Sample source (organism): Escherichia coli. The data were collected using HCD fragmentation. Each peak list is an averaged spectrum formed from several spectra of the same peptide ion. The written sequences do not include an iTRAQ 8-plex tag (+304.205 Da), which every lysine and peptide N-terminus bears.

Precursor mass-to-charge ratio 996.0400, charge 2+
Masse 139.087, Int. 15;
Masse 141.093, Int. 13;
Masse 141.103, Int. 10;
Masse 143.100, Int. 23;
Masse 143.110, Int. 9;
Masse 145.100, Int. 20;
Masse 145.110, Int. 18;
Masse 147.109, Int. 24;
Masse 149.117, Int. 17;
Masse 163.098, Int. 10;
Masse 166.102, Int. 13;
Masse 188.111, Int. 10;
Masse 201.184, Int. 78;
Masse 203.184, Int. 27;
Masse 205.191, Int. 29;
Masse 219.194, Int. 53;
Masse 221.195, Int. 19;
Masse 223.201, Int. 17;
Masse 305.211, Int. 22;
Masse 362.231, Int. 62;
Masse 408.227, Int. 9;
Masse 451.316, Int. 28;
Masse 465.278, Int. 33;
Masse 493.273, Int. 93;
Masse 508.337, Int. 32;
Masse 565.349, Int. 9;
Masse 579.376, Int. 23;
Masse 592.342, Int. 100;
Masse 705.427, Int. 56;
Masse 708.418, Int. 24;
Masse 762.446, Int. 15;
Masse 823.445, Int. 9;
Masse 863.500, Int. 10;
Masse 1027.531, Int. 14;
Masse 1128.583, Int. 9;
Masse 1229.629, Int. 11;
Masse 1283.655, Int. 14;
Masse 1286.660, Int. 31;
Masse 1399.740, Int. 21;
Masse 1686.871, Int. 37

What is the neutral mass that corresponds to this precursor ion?
Result 1990.065 Da; calc: (m/z − 1.00728) × 2.

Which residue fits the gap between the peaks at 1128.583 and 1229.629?
The residue matching the gap of 101.046 is threonine (T), residue mass 101.048.

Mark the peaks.
y1+ = 451.316, y2+ = 508.337, y3+ = 579.376, y4+ = 708.418, y5+ = 823.445, y7+ = 1027.531, y8+ = 1128.583, y9+ = 1229.629, y10+ = 1286.660, y11+ = 1399.740, b1+ = 362.231, b2+ = 493.273, b3+ = 592.342, b4+ = 705.427, b5+ = 762.446, b6+ = 863.500, b10+ = 1283.655, a2+ = 465.278, cleaved tag = 305.211

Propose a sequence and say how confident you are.
1. GMVIGTTGFDEAGK (very strong)

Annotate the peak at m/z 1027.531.
Ion y7+ is the peak at m/z 1027.531: the last 7 residues (GFDEAGK), charge 1+.

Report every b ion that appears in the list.
b1, b2, b3, b4, b5, b6 and b10.

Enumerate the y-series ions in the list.
y1, y2, y3, y4, y5, y7, y8, y9, y10 and y11.

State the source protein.
4-hydroxy-tetrahydrodipicolinate reductase (dapB, P04036), residues 98 to 111.